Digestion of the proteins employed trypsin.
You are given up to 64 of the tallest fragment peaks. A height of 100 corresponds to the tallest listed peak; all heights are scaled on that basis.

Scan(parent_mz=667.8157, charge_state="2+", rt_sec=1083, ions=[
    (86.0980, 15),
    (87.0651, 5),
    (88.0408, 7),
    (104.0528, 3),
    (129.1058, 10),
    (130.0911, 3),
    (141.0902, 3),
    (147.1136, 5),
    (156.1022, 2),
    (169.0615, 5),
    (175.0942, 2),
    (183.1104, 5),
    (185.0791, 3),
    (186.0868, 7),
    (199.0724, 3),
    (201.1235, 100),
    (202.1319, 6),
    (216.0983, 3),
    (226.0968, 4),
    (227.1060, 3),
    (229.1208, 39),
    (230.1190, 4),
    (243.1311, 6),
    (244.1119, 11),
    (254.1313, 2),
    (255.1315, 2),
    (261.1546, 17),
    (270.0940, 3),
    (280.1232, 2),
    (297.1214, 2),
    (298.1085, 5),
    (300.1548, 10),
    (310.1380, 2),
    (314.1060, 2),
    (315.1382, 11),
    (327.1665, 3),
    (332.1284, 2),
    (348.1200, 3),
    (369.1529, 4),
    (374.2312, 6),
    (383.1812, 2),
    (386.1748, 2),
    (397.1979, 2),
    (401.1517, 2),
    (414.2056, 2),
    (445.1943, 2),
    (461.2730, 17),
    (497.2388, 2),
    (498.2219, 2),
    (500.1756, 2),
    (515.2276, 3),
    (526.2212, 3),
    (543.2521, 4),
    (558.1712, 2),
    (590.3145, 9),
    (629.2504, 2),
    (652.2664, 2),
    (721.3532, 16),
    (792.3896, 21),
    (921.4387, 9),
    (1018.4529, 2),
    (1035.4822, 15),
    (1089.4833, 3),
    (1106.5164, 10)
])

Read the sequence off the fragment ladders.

At charge 2+, a precursor m/z of 667.8157 gives a neutral mass of 1333.617 Da.

The y series goes from the C-terminus, and its starting value is water plus a proton (19.018):
y1 147.1136: +128.0958 = K
y2 261.1546: +114.0410 = N
y3 374.2312: +113.0766 = L/I
y4 461.2730: +87.0418 = S
y5 590.3145: +129.0415 = E
y6 721.3532: +131.0387 = M
y7 792.3896: +71.0364 = A
y8 921.4387: +129.0491 = E
y9 1035.4822: +114.0435 = N
y10 1106.5164: +71.0342 = A
Gap between the last y ion and the whole peptide (MH+): 228.11 = a mass that would fit D + L/I, or E + V, or M + P

The b ladder begins at 1.007 (a proton) and is read from the N-terminus:
b2 229.1208: +228.1135 = a mass that would fit D + L/I, or E + V
b3 300.1548: +71.0340 = A
b4 414.2056: +114.0508 = N
b5 543.2521: +129.0465 = E

The steps fix (228.1135 Da)ANEAMESLNK, where a mass stands for residues that they leave open. I and L are not distinguished.

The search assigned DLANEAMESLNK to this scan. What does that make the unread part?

- DL: calculated 228.111, observed 228.1135
Calculated mass 1333.618 Da; observed 1333.617 Da.

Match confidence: confident, 99%
Explained peaks:
86.0980  imm(L/I)
88.0408  a1+
104.0528  imm(M)
129.1058  y1-H2O+
130.0911  y1-NH3+
147.1136  y1+
186.0868  internal AN
201.1235  a2+
229.1208  b2+
261.1546  y2+
300.1548  b3+
332.1284  internal EAM
348.1200  internal MES
374.2312  y3+
414.2056  b4+
461.2730  y4+
526.2212  b5-NH3+
543.2521  b5+
590.3145  y5+
721.3532  y6+
792.3896  y7+
921.4387  y8+
1018.4529  y9-NH3+
1035.4822  y9+
1089.4833  y10-NH3+
1106.5164  y10+